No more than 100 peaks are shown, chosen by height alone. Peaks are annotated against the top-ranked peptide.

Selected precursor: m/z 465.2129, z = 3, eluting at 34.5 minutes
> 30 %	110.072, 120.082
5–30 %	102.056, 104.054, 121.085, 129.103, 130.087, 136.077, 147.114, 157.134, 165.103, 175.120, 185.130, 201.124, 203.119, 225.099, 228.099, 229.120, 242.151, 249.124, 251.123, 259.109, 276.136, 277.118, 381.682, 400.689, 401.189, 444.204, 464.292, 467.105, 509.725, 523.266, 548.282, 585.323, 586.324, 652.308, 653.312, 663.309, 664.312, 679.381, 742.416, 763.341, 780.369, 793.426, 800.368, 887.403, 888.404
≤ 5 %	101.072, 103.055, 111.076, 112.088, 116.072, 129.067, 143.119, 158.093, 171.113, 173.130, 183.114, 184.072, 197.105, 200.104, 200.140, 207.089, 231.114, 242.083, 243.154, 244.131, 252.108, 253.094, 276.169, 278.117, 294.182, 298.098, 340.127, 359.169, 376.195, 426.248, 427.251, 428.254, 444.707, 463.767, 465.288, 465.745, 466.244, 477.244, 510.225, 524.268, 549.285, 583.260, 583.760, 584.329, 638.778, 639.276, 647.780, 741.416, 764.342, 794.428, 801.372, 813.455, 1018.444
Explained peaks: y1 175.120; y2 276.169; y4 477.244; y5 548.282; y6 663.309; y7 800.368; y7^2 400.689; y8 887.403; y8^2 444.204; y9 1018.444; y9^2 509.725; y10^2 583.260; y11^2 647.780; b2 229.120; y1-NH3 158.093; y11-H2O^2 638.778; a2 201.124; internal SH-CO 197.105; internal SH-H2O 207.089; internal SH 225.099; internal EF-CO 249.124; internal HD 253.094; internal EF-H2O 259.109; internal EF 277.118; internal SHD 340.127; imm(E) 102.056; imm(M) 104.054; imm(H) 110.072; imm(R-NH3) 112.088; imm(F) 120.082; imm(H) iso1 111.076; imm(F) iso1 121.085; y7^2 iso1 401.189; y8^2 iso1 444.707; y9^2 iso1 510.225; y5 iso1 549.285; y10^2 iso1 583.760; y11-H2O^2 iso1 639.276; y6 iso1 664.312; y7 iso1 801.372; y8 iso1 888.404
Peptide matches:
* VEFMSHDASNTR (secure, 99%)
Mods: none
Elemental formula: C57H88N18O21S
Precursor error: +5.5 ppm
Intensity explained: 54%
Backbone bonds with an ion: 10 of 11
Protein: Eukaryotic translation initiation factor 4E (TIF45, Q9P975)
Protein positions: 190-201
Order not fixed by the main ion series: S9-N10

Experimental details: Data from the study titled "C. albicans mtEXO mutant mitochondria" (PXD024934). Sample species: Candida albicans. Recorded for this sample: material: isolated mitochondria; extract: FASP trypsin digest. Protease used: trypsin. Fragmentation was carried out by HCD, with LTQ Orbitrap Elite as the instrument.